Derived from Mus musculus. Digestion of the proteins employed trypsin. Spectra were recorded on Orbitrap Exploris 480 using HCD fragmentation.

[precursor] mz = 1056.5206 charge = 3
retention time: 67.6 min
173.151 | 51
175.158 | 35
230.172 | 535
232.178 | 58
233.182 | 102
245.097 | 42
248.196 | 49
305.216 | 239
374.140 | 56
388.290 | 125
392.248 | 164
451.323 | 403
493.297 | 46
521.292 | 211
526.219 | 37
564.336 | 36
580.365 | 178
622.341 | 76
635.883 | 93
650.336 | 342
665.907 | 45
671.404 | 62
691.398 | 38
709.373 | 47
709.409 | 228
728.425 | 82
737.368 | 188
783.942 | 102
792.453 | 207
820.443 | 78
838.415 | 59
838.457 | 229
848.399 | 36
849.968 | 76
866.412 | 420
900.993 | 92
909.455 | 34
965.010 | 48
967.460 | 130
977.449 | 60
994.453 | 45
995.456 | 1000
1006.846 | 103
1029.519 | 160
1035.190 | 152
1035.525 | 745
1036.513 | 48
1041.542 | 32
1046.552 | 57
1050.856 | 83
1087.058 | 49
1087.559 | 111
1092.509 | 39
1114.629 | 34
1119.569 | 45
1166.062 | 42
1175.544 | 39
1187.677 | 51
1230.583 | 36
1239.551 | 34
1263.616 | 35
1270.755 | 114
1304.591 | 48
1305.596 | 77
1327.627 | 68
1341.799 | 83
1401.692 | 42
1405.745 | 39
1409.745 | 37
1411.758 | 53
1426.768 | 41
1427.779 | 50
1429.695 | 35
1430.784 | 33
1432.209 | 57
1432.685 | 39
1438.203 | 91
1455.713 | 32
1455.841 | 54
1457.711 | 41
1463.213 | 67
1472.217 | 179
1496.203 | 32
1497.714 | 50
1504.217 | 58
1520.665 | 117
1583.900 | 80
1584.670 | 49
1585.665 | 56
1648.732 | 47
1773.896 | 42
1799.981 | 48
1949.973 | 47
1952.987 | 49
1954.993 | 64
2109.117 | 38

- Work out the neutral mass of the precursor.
  3166.540 Da, from (m/z − 1.00728) × 3.

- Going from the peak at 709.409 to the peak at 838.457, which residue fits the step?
  The gap comes to 129.048. The residue that fits is glutamate (E), residue mass 129.043.

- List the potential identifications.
  [TMTpro]-SEESEEPM[Oxidation]ETDQNAK[TMTpro]EEEK[TMTpro]
Confidence in the match: near certain

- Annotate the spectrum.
  y1 = 451.323, y2 = 580.365, y3 = 709.409, y4 = 838.457, y5 = 1270.755, y5²⁺ = 635.883, y6 = 1341.799, y6²⁺ = 671.404, y7 = 1455.841, y7²⁺ = 728.425, y8 = 1583.900, y8²⁺ = 792.453, y9²⁺ = 849.968, y10 = 1799.981, y11²⁺ = 965.010, y13²⁺ = 1087.058, b1 = 392.248, b2 = 521.292, b3 = 650.336, b4 = 737.368, b5 = 866.412, b6 = 995.456, b7 = 1092.509, b8 = 1239.551, b11 = 1584.670, y3-H2O = 691.398, y4-H2O = 820.443, y8-NH3²⁺ = 783.942, y12-H2O²⁺ = 1029.519, y13-CH4SO = 2109.117, b5-H2O = 848.399, b6-H2O = 977.449, b8-CH4SO = 1175.544, b9-CH4SO = 1304.591, b11-CH4SO = 1520.665, b12-CH4SO = 1648.732, a2 = 493.297, a3 = 622.341, a4 = 709.373, a5 = 838.415, a6 = 967.460, p-CH4SO³⁺ = 1035.190, p-NH3³⁺ = 1050.856, PM[Oxidation] internal = 245.097, EPM[Oxidation] internal = 374.140, cleaved tag = 305.216, y13²⁺ isotope = 1087.559, b11 isotope = 1585.665

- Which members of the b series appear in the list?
  b1, b2, b3, b4, b5, b6, b7, b8 and b11.